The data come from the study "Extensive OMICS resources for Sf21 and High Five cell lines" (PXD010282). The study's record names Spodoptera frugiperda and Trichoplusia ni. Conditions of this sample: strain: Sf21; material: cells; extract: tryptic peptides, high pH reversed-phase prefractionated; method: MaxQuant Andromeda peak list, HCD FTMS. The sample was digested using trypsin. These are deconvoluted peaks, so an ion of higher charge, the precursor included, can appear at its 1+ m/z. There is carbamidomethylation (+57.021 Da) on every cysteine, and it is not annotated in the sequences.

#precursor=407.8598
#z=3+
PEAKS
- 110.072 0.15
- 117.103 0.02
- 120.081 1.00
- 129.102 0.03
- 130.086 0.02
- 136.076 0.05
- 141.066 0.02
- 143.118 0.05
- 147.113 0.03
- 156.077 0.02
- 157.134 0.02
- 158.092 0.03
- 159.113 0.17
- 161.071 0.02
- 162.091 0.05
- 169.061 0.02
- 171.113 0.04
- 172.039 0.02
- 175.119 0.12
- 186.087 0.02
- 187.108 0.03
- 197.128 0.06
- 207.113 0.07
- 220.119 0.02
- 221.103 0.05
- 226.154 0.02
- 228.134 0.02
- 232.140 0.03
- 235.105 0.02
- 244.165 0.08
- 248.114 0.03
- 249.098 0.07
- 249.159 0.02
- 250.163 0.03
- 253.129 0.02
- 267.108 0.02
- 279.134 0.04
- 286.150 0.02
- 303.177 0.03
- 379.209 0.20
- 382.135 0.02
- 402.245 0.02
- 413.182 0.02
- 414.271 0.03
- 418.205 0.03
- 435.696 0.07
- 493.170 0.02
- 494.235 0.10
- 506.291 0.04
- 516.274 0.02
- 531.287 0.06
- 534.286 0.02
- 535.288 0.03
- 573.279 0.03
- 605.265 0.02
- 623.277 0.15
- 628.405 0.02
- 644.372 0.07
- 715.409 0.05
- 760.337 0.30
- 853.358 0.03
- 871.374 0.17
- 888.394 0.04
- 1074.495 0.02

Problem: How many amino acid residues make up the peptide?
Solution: The peptide has 10 residues.

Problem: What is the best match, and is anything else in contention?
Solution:
1) FSVQHEDFGR (prob. 99%)

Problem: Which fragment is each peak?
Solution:
- 175.12: y1
- 232.14: y2
- 379.21: y3
- 494.24: y4
- 623.28: y5
- 760.34: y6
- 888.39: y7
- 1074.50: y9
- 235.11: b2
- 158.09: y1-NH3
- 605.27: y5-H2O
- 871.37: y7-NH3
- 435.70: y7-H2O++
- 413.18: b7-H2O++
- 207.11: a2
- 159.11: internal SV-CO
- 187.11: internal SV
- 228.13: internal VQ
- 249.10: internal HE-H2O
- 267.11: internal HE
- 382.14: internal HED
- 110.07: immonium H
- 120.08: immonium F

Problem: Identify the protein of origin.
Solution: cysteine desulfurase (LOC118273453, A0A2H1VZL4, Spodoptera frugiperda), residues 47 to 56.

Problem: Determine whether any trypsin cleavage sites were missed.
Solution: The peptide contains none.

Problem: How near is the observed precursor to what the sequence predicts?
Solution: +0.1 ppm, based on a calculated m/z of 407.8598.